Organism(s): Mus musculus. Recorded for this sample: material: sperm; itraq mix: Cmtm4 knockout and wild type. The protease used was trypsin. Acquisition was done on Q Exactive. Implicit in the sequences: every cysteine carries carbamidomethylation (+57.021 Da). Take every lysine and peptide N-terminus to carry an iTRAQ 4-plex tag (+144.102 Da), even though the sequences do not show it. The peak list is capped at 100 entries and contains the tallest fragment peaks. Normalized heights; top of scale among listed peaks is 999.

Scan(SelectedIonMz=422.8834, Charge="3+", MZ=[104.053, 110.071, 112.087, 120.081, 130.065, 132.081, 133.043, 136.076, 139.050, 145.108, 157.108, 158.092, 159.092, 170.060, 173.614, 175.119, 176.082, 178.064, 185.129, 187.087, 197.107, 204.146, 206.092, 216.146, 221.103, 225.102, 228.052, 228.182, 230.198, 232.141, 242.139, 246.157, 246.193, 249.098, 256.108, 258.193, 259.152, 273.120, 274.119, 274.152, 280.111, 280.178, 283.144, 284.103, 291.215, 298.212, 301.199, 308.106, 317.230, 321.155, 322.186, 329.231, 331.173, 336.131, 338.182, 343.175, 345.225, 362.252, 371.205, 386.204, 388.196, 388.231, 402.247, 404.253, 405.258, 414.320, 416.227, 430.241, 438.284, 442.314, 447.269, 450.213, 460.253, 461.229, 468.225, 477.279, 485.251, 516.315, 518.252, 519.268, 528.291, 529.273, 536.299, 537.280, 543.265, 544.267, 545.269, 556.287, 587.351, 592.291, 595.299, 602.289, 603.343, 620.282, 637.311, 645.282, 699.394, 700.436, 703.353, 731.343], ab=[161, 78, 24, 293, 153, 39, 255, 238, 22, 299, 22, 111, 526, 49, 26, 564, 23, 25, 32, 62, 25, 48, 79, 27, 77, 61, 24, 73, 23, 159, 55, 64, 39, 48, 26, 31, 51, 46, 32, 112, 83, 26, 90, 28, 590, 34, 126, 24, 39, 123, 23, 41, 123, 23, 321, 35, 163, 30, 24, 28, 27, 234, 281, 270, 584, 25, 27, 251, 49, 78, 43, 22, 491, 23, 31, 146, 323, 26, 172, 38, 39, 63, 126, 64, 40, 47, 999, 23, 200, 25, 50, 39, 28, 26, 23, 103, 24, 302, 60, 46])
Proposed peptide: EGVDWMNK (very high)
Formula: C50[13C]6H87N13[15N]2O16S | Monoisotopic mass: 1265.6318 Da | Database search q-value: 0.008 | Organism: Mus musculus | Measured neutral mass: 1265.628 Da | Order taken from the database: none
Marked peaks:
104.053: Imm-M
145.108: cleaved tag
159.092: Imm-W
246.157: a1
274.152: b1
291.215: y1
331.173: b2
388.231: y2-NH3
402.247: a3
405.258: y2
430.241: b3
519.268: y3-NH3
536.299: y3
545.269: b4
703.353: a5
731.343: b5